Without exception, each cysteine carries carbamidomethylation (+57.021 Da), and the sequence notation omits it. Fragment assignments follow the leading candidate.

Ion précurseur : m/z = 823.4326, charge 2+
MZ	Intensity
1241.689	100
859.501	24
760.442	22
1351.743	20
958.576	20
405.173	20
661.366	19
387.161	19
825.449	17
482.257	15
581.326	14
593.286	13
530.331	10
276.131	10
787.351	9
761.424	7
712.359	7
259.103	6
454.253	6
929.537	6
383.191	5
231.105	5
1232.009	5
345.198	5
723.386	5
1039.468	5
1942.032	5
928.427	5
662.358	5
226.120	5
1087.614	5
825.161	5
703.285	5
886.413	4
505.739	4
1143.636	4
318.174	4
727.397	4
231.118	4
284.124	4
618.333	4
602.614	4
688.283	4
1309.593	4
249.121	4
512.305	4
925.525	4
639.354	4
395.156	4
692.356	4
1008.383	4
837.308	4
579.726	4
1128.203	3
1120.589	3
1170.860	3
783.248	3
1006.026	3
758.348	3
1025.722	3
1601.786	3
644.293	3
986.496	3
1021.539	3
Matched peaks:
249.121,a2
259.103,b2-H2O
276.131,FQ internal
284.124,PGE internal
318.174,y3
383.191,PGEV internal
387.161,b3-H2O
405.173,b3
482.257,PGEVV internal
530.331,y5
581.326,PGEVVV internal
661.366,y6
688.283,b6
760.442,y7
787.351,b7
859.501,y8
886.413,b8
958.576,y9
1087.614,y10
1241.689,y12
1351.743,y13-H2O
Shortlist:
1. EFQPGEVVVMLVGNK	99%
Formula: C74H120N18O22S
Theoretical neutral mass: 1644.8545 Da
Mass error: -2.4 ppm
Backbone bonds with an ion: 8 of 14
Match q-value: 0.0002
Protein's organism: Mus musculus
Neutral mass: 1644.851 Da
Residues whose order the peaks leave open: E1-Q3, P4-G5, L11-V12, G13-K15

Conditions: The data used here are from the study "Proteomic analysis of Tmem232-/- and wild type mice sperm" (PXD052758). The analysed material came from Mus musculus. Sample details: material: sperm from caudal epididymis; time: 8 weeks old; multiplexed genotypes: Tmem232 knockout and wild type. Proteolysis was carried out with trypsin. The instrument was timsTOF Pro. Multiply charged fragments may be listed at their singly charged m/z, since the data were charge-deconvoluted.